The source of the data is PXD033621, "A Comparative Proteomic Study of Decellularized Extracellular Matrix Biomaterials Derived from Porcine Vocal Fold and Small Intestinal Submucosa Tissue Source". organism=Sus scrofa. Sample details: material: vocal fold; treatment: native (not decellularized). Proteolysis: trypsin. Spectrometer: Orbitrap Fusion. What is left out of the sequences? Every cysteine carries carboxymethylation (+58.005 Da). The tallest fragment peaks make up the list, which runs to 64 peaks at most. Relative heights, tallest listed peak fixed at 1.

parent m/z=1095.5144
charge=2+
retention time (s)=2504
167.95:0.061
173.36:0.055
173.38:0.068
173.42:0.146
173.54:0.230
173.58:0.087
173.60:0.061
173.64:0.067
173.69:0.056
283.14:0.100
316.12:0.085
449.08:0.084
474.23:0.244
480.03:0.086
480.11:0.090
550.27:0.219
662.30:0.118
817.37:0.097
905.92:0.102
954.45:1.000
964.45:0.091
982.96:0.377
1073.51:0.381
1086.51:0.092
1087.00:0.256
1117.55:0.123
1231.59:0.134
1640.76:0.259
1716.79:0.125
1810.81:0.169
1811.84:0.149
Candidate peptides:
* GPAGPP[Oxidation]GPP[Oxidation]GAAGTP[Oxidation]GLQGMP[Oxidation]GER, 0.35
Peak labels: 474.23 y4 | 662.30 y6 | 1073.51 y10 | 1231.59 y12 | 1640.76 y17 | 1810.81 y19 | 905.92 y19++ | 954.45 y20++ | 982.96 y21++ | 283.14 b4 | 550.27 b7 | 817.37 b10 | 1117.55 b14 | 1716.79 b20 | 1811.84 b21-H2O | 1086.51 parent-H2O++ | 1087.00 parent-NH3++